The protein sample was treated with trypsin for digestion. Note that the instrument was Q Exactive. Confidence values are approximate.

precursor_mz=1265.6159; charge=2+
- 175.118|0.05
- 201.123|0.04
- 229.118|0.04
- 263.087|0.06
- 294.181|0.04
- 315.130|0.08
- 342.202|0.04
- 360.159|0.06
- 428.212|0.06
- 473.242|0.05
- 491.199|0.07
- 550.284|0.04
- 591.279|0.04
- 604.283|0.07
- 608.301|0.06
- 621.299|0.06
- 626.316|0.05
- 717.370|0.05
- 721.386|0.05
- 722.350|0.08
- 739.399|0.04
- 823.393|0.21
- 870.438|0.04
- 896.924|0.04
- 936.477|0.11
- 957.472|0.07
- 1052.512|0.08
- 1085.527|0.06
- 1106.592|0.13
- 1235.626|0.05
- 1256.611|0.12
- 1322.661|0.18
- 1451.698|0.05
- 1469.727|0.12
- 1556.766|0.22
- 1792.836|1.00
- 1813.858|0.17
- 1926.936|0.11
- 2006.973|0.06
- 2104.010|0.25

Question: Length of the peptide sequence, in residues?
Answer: Length: 22 residues.

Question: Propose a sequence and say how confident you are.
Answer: MMLDLLQESFSEGLITTNQMTK (confidence 99%)

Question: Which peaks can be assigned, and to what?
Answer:
| m/z | ion |
|---|---|
| 201.123 | int. LD-CO |
| 229.118 | int. LD |
| 263.087 | b2 |
| 342.202 | int. LDL |
| 360.159 | int. MLD |
| 473.242 | int. MLDL |
| 491.199 | b4 |
| 604.283 | b5 |
| 621.299 | y5 |
| 717.370 | b6 |
| 722.350 | y6 |
| 823.393 | y7 |
| 936.477 | y8 |
| 1106.592 | y10 |
| 1235.626 | y11 |
| 1256.611 | parent-H2O 2+ |
| 1322.661 | y12 |
| 1451.698 | y13-H2O |
| 1469.727 | y13 |
| 1556.766 | y14 |
| 1813.858 | y16 |
| 1926.936 | y17 |

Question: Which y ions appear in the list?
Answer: y5, y6, y7, y8, y10, y11, y12, y13, y14, y16 and y17.

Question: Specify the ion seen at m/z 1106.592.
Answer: For m/z 1106.592, the assignment is y10: the last 10 residues (GLITTNQMTK), charge 1+.

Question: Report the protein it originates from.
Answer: MA3 DOMAIN-CONTAINING TRANSLATION REGULATORY FACTOR 3 (MRF3, Q8W4Q4), residues 630 to 651 (other genes whose proteins hold it: 1).

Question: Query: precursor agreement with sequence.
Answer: Calc. m/z 1265.6155, error +0.3 ppm.